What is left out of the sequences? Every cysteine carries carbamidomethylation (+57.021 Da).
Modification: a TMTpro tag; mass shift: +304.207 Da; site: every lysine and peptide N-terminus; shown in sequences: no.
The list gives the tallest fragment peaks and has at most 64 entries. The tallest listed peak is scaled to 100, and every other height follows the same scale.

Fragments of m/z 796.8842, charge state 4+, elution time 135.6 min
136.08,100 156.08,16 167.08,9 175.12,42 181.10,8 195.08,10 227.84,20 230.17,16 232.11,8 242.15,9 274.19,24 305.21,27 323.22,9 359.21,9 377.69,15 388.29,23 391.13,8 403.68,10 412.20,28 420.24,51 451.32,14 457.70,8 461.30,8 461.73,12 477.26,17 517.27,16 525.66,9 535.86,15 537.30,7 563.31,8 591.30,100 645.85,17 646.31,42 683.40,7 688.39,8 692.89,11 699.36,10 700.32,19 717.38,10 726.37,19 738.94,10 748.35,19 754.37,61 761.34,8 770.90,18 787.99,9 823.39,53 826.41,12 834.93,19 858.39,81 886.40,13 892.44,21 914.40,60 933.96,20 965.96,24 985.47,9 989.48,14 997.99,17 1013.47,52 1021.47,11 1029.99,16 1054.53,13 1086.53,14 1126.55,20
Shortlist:
1. N[+0.9840]GNYCVLQM[+15.9949]DQSYKPDENEVR (prob. 99%)
Error: -0.7 ppm; Backbone bonds with an ion: 18 of 20; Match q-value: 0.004; Organism: Homo sapiens; Stretches of unproven order: S12-Y13, N18-E19
Identified fragments:
136.08,100 [imm Y] 156.08,16 [none] 167.08,9 [none] 175.12,42 [y1] 181.10,8 [none] 195.08,10 [none] 227.84,20 [none] 230.17,16 [none] 232.11,8 [none] 242.15,9 [internal LQ] 274.19,24 [y2] 305.21,27 [tag ion] 323.22,9 [none] 359.21,9 [none] 377.69,15 [none] 388.29,23 [none] 391.13,8 [internal QM[+15.9949]D] 403.68,10 [none] 412.20,28 [none] 420.24,51 [b1] 451.32,14 [none] 457.70,8 [none] 461.30,8 [none] 461.73,12 [none] 477.26,17 [b2] 517.27,16 [y4] 525.66,9 [none] 535.86,15 [none] 537.30,7 [none] 563.31,8 [a3] 591.30,100 [b3] 645.85,17 [y8 2+] 646.31,42 [y5] 683.40,7 [internal SYK] 688.39,8 [none] 692.89,11 [none] 699.36,10 [none] 700.32,19 [none] 717.38,10 [none] 726.37,19 [a4] 738.94,10 [none] 748.35,19 [none] 754.37,61 [b4] 761.34,8 [y6] 770.90,18 [y10 2+] 787.99,9 [none] 823.39,53 [none] 826.41,12 [y11-NH3 2+] 834.93,19 [y11 2+] 858.39,81 [y7] 886.40,13 [a5] 892.44,21 [y12 2+] 914.40,60 [b5] 933.96,20 [y13-CH4SO 2+] 965.96,24 [y13 2+] 985.47,9 [a6] 989.48,14 [none] 997.99,17 [y14-CH4SO 2+] 1013.47,52 [b6] 1021.47,11 [y14-NH3 2+] 1029.99,16 [y14 2+] 1054.53,13 [y15-CH4SO 2+] 1086.53,14 [y15 2+] 1126.55,20 [b7]

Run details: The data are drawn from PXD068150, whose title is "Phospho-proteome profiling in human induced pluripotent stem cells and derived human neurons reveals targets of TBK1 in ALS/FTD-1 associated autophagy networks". The sample was obtained from Homo sapiens. The sample: method: TMTpro 18-plex, Orbitrap HCD MS2. Protein cleavage by trypsin. MS/MS fragmentation: HCD.